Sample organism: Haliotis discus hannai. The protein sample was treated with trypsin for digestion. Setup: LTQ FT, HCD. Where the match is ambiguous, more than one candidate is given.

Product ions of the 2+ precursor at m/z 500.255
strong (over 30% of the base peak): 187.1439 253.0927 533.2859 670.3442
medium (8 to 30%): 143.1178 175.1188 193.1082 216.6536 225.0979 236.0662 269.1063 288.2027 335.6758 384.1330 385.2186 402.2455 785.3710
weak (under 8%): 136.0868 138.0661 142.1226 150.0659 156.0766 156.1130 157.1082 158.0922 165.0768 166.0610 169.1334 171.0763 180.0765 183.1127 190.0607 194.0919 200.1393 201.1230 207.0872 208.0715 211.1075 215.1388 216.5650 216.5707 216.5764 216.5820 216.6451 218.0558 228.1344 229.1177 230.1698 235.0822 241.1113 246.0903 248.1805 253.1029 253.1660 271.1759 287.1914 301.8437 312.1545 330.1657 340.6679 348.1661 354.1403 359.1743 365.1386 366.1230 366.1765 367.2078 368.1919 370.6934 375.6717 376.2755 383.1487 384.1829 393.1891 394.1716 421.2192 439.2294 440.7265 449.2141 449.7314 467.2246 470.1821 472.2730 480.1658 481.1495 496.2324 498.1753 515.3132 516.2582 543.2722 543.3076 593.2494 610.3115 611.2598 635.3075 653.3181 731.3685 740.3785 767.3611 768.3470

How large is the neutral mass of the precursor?
From (m/z − 1.00728) × 2 we get 998.495 Da.

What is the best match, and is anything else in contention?
TLDHMNLR
ID confidence: 99%

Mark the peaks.
ion	m/z
a2	187.1439
y4	533.2859
y5	670.3442
internal-DH	253.0927
y1	175.1188
y6	785.3710
y3	402.2455
y5++	335.6758
internal-DH-CO	225.0979
internal-DHM	384.1330
internal-HM	269.1063
y3-NH3	385.2186
y2	288.2027
y1-NH3	158.0922
internal-MN	246.0903
b2	215.1388
y2-NH3	271.1759
internal-DHMN	498.1753
y6++	393.1891
y5-NH3	653.3181
internal-NL-CO	200.1393
internal-HMN	383.1487
y4-NH3	516.2582
y6-H2O	767.3611
y6-NH3	768.3470
y6-H2O++	384.1829
internal-NL	228.1344
internal-HM-CO	241.1113
internal-HMNL	496.2324
a4	439.2294
b4	467.2246
internal-LDH	366.1765
internal-MNL	359.1743
internal-LD	229.1177
y7++	449.7314
b4-H2O	449.2141
b3	330.1657
y7-H2O++	440.7265
y1-H2O	157.1082
internal-LD-CO	201.1230
b3-H2O	312.1545

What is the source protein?
Hemocyanin type 1 (A0A7R6RYX0), residues 2048 to 2055.

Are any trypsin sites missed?
The peptide contains none.